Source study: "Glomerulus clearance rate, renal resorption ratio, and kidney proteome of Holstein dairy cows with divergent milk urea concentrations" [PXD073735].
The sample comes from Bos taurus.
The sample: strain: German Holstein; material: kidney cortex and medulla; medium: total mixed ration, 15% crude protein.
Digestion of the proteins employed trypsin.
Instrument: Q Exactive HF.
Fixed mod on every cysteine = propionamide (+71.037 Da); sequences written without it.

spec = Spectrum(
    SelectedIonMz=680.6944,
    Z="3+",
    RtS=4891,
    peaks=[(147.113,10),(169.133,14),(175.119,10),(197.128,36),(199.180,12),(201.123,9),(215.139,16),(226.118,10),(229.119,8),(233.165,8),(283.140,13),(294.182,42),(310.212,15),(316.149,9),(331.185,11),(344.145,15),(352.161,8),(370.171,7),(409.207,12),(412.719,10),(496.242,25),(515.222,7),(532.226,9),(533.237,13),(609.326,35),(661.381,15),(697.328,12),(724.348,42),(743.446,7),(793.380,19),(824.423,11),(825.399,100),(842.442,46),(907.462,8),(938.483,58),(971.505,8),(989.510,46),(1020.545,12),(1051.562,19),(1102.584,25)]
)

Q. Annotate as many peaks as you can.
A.
mz,ion
147.113,y1
294.182,y2
409.207,y3
496.242,y4
609.326,y5
724.348,y6
825.399,y7
938.483,y8
1051.562,y9
197.128,b2
310.212,b3
842.442,b8
989.510,b9
1102.584,b10
824.423,b8-H2O
971.505,b9-H2O
169.133,a2
201.123,int IS
215.139,int IT
226.118,int PQ
229.119,int DI
283.140,int PQG
316.149,int DIS
370.171,int PQGS
533.237,int PQGSY

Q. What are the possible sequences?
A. PVIPQGSYFLITDISDFK
Probability: 99%

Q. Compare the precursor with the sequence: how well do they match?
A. The error is -0.1 ppm, given a calculated m/z of 680.6945.

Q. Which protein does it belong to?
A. Kynurenine aminotransferase 1 (KYAT1, A0AAA9TKC4), residues 346 to 363; the same sequence is also encoded elsewhere (other genes: 1).

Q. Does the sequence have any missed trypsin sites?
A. The peptide contains none.